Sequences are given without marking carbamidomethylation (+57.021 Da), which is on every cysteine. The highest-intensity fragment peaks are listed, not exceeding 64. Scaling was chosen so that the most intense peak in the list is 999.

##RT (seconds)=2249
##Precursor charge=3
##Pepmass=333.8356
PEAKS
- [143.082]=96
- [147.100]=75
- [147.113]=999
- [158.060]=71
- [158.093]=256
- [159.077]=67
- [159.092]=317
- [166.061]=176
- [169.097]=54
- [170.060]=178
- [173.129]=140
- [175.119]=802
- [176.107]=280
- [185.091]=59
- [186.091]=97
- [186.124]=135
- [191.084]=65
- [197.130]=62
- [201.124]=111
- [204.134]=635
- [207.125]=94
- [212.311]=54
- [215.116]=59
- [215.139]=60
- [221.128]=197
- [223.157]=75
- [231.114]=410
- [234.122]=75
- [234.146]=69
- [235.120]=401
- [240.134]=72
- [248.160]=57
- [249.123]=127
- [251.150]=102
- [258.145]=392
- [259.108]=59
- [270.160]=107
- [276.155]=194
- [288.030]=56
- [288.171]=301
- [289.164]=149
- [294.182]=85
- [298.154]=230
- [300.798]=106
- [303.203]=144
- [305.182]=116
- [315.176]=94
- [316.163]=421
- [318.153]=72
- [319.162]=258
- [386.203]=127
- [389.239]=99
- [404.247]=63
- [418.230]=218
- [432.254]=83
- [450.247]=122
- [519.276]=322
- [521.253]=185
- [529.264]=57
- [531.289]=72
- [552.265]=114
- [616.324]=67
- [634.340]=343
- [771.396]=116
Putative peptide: MPHLSEGTK (confident)
Modified residues: none | Formula: C42H70N12O14S | Calculated monoisotopic mass: 998.4855 Da | Matched intensity: 18% | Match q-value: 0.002 | Measured neutral mass: 998.485 Da
Peak labels:
| m/z | ion |
|---|---|
| 147.113 | y1 |
| 248.160 | y2 |
| 305.182 | y3 |
| 386.203 | y7^2+ |
| 521.253 | y5 |
| 616.324 | y6-H2O |
| 634.340 | y6 |
| 771.396 | y7 |

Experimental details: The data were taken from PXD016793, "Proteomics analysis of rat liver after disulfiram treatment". Sample from Rattus norvegicus. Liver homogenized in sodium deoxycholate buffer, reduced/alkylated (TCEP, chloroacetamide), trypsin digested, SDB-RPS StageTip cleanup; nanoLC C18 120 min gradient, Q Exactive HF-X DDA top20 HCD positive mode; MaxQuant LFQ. enzyme=trypsin. The fragmentation method was HCD.